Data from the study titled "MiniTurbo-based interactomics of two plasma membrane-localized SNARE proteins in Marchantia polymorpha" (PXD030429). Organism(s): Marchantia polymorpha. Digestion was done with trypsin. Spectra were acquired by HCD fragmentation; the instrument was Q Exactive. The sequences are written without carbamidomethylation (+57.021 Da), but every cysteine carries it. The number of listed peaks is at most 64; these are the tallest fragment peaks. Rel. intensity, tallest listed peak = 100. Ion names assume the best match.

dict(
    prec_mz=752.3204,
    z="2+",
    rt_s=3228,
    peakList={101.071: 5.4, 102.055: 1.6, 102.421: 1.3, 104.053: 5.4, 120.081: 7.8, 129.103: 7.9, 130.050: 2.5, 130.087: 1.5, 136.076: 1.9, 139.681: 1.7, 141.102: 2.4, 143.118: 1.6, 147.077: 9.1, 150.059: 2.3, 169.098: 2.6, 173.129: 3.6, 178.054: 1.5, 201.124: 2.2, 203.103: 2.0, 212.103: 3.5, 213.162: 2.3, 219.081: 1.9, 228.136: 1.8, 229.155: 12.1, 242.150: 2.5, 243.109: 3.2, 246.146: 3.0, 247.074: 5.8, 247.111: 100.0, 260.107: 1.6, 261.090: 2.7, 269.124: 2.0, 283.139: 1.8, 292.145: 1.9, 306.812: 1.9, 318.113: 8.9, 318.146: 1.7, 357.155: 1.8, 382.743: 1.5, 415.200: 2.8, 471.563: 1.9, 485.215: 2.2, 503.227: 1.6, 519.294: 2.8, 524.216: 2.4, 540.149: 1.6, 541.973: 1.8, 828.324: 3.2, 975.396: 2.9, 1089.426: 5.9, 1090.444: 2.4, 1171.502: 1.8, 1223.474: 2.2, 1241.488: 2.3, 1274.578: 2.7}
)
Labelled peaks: 150.059 -> y1 +M, 247.111 -> y2 +P, 318.146 -> y3 +A, 415.200 -> y4 +P, 243.109 -> b2 +NQ, 357.155 -> b3 +N, 485.215 -> b4 +Q, 828.324 -> b9, 975.396 -> b10 +F, 1089.426 -> b11 +N, 524.216 -> b5-H2O, 141.102 -> internal PA-CO, 169.098 -> internal PA, 212.103 -> internal NP, 283.139 -> internal NPA, 101.071 -> Q immonium, 104.053 -> M immonium, 120.081 -> F immonium
Possible sequences:
1) NQNQGGGGDFNPAPM [very high]
Mods: none
Molecular formula: C61H90N20O23S
Monoisotopic mass: 1502.6208 Da
Error: +3.6 ppm
Matched intensity: 59%
Cleavages seen: 9 of 14
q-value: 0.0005
Residues whose order the peaks leave open: N1-Q2, G5-D9